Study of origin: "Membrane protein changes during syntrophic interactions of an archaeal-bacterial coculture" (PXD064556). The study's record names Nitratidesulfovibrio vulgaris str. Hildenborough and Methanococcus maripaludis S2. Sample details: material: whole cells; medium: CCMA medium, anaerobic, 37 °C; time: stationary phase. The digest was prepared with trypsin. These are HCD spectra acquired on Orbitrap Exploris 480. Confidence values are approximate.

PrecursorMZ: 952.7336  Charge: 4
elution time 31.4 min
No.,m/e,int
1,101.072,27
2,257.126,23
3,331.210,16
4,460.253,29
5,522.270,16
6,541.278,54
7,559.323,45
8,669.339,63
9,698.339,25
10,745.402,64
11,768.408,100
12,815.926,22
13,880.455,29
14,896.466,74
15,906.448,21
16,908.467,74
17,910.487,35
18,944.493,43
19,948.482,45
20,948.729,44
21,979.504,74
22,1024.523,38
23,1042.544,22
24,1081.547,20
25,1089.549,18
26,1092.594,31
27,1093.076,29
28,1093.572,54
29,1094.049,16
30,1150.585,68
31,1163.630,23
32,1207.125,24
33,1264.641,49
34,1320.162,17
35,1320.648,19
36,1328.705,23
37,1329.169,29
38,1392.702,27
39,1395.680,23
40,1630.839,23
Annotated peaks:
ion	m/z
y3	331.21
y4	460.25
y5	559.32
y6	745.40
y7	908.47
y8	979.50
y9	1092.59
y10	1163.63
y15	1630.84
y15^2+	815.93
y19^2+	1042.54
y20^2+	1093.08
y21^2+	1150.59
y22^2+	1207.13
y23^2+	1264.64
y26^2+	1392.70
b4	522.27
b5	669.34
b6	768.41
b7	896.47
b8	1024.52
b9	1081.55
b9^2+	541.28
b12	1395.68
b12^2+	698.34
b19^2+	1089.55
y24-NH3^2+	1320.16
parent-NH3^4+	948.48
int(QQ)	257.13
immonium Q	101.07
parent-NH3^4+ isotope	948.73
y20^2+ isotope	1093.57
Putative peptide: RTYTFVQQGAQDIDTSTHKPGQGQALAYWVEVGR
Match probability: 99%
Molecular formula: C168H255N49O53
Share of listed intensity explained: 85%
Backbone bonds with an ion: 20 of 33
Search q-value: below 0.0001
Neutral mass: 3806.905 Da
Order taken from the database: R1-T4, A10-Q11, S16-K19, P20-Q24, V32-R34